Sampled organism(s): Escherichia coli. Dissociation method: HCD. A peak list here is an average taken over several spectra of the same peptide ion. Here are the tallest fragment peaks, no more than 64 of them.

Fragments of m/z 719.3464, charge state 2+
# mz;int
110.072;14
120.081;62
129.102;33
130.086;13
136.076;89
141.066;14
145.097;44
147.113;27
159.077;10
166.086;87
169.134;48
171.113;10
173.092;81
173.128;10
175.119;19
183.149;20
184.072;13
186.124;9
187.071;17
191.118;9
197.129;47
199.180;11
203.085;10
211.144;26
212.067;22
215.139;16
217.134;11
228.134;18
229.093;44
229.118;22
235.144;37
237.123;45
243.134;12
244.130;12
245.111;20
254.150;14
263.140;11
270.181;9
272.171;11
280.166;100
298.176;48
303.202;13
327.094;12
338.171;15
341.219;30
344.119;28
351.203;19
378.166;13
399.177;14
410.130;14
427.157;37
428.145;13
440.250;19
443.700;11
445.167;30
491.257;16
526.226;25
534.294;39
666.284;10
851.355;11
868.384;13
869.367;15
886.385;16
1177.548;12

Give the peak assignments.
internal-PVT-H2O = 280.166; y1 = 166.086; immonium F = 120.081; internal-PVT = 298.176; y2 = 237.123; b2 = 229.093; y5 = 534.294; b4-H2O = 427.157; b4 = 445.167; b3 = 344.119; b5-H2O = 526.226; b2-NH3 = 212.067; b9-H2O = 886.385; y3 = 338.171; b4-NH3 = 428.145; b3-NH3 = 327.094

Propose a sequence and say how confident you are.
NNDTVTTSAPVTAF, probability 0.99

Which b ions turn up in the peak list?
b2, b3 and b4.

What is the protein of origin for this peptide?
Flagellin (fliC, P04949), residues 177 to 190.